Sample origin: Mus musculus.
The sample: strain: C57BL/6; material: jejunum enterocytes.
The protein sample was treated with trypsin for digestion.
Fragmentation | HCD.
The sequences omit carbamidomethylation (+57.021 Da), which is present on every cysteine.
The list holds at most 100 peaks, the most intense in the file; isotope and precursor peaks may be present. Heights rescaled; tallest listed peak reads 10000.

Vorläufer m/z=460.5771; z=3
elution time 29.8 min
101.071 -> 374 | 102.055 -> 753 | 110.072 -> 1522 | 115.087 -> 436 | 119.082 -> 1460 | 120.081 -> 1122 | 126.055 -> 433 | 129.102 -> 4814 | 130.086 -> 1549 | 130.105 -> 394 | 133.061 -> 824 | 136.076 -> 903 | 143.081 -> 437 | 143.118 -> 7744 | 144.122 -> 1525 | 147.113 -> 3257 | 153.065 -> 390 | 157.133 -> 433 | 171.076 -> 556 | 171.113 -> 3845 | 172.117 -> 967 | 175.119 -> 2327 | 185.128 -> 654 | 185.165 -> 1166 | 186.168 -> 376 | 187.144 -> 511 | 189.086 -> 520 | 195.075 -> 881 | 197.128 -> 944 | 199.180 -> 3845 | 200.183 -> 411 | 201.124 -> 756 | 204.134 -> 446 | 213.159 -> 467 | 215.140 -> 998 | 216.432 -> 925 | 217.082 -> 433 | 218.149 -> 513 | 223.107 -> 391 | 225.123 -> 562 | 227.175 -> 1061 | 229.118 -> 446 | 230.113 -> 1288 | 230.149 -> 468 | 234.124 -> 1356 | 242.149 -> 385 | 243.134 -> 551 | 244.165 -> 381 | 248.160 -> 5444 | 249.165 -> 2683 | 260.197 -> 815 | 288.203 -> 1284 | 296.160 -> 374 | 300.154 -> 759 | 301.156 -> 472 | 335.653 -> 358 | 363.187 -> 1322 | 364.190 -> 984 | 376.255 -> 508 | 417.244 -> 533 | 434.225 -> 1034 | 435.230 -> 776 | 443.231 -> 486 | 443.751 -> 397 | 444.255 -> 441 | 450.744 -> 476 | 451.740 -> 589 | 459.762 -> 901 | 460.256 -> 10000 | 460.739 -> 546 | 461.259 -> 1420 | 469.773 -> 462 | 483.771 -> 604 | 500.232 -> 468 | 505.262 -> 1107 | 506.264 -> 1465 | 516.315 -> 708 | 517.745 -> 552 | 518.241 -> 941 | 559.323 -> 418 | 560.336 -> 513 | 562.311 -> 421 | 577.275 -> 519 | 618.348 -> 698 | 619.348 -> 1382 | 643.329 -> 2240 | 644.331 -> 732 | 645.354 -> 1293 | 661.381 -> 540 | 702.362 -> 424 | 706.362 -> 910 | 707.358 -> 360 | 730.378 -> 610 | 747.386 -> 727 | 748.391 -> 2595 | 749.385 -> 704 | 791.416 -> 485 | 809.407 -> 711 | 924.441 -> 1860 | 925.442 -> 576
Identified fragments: 101.071 is Q immonium, 120.081 is F immonium, 129.102 is y1-H2O, 130.086 is y1-NH3, 130.105 is y1-H2O 13C, 147.113 is y1, 199.180 is a2, 200.183 is a2 13C, 227.175 is b2, 230.149 is y2-H2O, 248.160 is y2, 376.255 is y3, 517.745 is y9-H2O(2+), 518.241 is y9-NH3(2+), 577.275 is y10(2+), 809.407 is y7, 924.441 is y8, 925.442 is y8 13C
Best match: IITQDGDNFKTK
Estimated probability: 0.99
Modifications: none
Matched intensity: 25%
Bond coverage: 6 of 11
Protein: Retinol-binding protein 2 (Rbp2, Q08652)
Location: 42-53
Protein's organism: Mus musculus
Neutral mass: 1378.709 Da
Order not shown by the fragments: T3-Q4, G6-F9